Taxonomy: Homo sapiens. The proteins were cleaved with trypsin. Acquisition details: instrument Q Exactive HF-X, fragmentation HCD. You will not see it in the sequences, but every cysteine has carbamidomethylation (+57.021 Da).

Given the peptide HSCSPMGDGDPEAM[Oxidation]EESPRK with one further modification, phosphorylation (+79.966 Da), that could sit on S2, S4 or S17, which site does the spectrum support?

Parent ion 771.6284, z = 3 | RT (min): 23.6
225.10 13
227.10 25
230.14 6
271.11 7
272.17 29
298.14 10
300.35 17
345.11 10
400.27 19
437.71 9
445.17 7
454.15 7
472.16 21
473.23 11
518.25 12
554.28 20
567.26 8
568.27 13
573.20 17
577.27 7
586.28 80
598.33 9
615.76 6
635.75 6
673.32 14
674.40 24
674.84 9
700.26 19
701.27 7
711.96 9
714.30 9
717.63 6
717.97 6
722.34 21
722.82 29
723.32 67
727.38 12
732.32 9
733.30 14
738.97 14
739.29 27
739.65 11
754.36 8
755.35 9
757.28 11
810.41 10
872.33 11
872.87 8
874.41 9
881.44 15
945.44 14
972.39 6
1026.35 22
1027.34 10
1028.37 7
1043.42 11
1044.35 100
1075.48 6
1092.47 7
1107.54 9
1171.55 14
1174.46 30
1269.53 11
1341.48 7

Ion evidence (b4 at 472.16, b6 at 700.26 and b10 at 1044.35) fits S17, not S4. For b4 at 472.16, b6 at 700.26 and b10 at 1044.35, S17 gives a match and placement on S2 gives none. Result: site S17, HSCSPMGDGDPEAM[Oxidation]EES[Phospho]PRK.

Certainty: 99%
Peak labels: b10 at 1044.35, y10-H3PO4^2 at 586.28, internal-PE at 227.10, b10-H2O at 1026.35, b4 at 472.16, b6 at 700.26, y3 at 400.27, internal-PMGDGD at 573.20, y8-H3PO4 at 945.44, precursor-H3PO4^3 at 738.97, y10-H3PO4 at 1171.55, b2 at 225.10, y6-H3PO4 at 727.38, y8-H3PO4^2 at 473.23, y10 at 1269.53, y8 at 1043.42, b7 at 757.28, internal-GDGD at 345.11, internal-PEA at 298.14, y7-H3PO4^2 at 437.71, y5-H3PO4 at 598.33, y7-H3PO4 at 874.41, y4 at 567.26, b4-H2O at 454.15, internal-PEAM[Oxidation] at 445.17, b13 at 1341.48, y7 at 972.39